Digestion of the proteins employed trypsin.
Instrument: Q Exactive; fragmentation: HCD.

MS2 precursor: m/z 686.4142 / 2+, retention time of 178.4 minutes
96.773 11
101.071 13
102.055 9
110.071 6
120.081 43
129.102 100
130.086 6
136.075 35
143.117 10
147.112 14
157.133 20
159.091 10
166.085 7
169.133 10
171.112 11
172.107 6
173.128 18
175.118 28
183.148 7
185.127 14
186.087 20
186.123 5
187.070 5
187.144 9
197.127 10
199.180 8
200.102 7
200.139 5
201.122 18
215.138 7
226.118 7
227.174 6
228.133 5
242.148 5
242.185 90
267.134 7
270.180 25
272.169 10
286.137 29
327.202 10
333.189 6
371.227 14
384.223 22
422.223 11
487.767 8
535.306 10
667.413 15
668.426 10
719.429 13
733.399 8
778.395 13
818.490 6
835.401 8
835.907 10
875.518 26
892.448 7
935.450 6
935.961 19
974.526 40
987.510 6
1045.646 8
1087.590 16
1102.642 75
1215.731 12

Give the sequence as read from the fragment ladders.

The precursor m/z of 686.4142 at charge 2+ translates to a neutral mass of 1370.814 Da.

The y ions, taken from the C-terminus, build up from water plus a proton (19.018):
y1 147.112: +128.094 = K
y 422.223: +275.111 = tentatively F + Q, or K + M(+15.99), or M(+15.99) + Q, order unknown
y 535.306: +113.083 = L/I
y 719.429: +184.123 = tentatively A + L/I, order unknown
y 818.490: +99.061 = V
y 875.518: +57.028 = G
y 1102.642: +227.124 = tentatively A + R, or L/I + N, or Q + V, order unknown
y 1215.731: +113.089 = L/I
From the last y ion to the whole peptide (MH+): 156.09 = V with the terminal +57.02

b series, read from the N-terminus, beginning at a proton (1.007):
b2 270.180: +269.173 = tentatively L/I + R, order unknown
b3 327.202: +57.022 = G
b4 384.223: +57.021 = G

Joining the ladders at b 384.223 and y 875.518: 113.09 = L/I

What the steps support is [Carbamidomethyl]-VLGGLGV[184.123 Da]L[275.111 Da]K; they leave the rest open. Mass does not tell L from I, so L stands for either.

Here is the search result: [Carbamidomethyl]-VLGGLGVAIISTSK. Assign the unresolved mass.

- AI: calculated 184.121, observed 184.123
- STS: calculated 275.112, observed 275.111
Its calculated mass is 1370.813 Da, and the precursor gives 1370.814.

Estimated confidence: good
Assignments: {"147.112": "y1", "422.223": "y4", "535.306": "y5", "719.429": "y7", "818.490": "y8", "875.518": "y9", "1102.642": "y12", "1215.731": "y13", "270.180": "b2", "327.202": "b3", "384.223": "b4", "130.086": "y1-NH3", "129.102": "a1", "242.185": "a2", "143.117": "LG-CO internal", "157.133": "AI-CO internal", "171.112": "LG internal", "173.128": "IS-CO internal", "185.127": "AI internal", "199.180": "II-CO internal", "201.122": "IS internal", "227.174": "II internal", "228.133": "LGG internal"}